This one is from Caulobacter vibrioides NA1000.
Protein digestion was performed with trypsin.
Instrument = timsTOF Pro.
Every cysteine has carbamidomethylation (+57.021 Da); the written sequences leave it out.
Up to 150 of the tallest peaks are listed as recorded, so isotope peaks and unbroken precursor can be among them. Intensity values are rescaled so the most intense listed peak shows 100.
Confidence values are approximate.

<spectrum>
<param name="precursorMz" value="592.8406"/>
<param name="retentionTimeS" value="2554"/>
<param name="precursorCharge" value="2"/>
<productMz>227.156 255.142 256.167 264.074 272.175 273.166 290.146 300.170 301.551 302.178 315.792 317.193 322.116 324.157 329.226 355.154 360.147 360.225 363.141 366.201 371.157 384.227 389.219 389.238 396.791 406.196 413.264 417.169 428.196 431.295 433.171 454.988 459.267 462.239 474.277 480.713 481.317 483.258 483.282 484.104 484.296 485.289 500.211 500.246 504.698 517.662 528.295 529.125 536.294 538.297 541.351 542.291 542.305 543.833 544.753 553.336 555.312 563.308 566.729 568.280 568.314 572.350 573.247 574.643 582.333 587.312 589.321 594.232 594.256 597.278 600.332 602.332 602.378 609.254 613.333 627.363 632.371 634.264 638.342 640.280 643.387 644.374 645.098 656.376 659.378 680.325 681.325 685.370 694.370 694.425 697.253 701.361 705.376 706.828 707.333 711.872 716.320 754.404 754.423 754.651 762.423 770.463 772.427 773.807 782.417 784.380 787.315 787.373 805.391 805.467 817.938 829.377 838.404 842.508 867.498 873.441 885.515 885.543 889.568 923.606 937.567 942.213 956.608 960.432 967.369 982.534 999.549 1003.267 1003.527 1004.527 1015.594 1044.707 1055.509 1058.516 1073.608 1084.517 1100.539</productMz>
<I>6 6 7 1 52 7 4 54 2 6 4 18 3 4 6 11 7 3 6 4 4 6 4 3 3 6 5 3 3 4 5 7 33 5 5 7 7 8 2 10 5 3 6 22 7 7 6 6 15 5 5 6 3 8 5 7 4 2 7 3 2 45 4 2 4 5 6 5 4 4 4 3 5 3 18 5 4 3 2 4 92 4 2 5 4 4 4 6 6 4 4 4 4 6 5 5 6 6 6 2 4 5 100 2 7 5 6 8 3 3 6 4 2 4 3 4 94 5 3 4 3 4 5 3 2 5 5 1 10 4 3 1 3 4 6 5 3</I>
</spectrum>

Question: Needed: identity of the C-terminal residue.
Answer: That is arginine (R).

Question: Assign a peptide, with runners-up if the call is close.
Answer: LWIEAIAAAAR - 0.99

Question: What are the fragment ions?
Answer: 317.19 y3, 459.27 y5, 572.35 y6, 643.39 y7, 772.43 y8, 885.52 y9, 300.17 b2, 542.29 b4, 613.33 b5, 754.42 y8-H2O, 867.50 y9-H2O, 272.18 a2, 256.17 internal AIA, 500.25 internal WIEA

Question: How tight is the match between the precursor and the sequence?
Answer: We calculate m/z 592.8429, so the error is -4.0 ppm.

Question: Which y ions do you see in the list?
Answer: y3, y5, y6, y7, y8 and y9.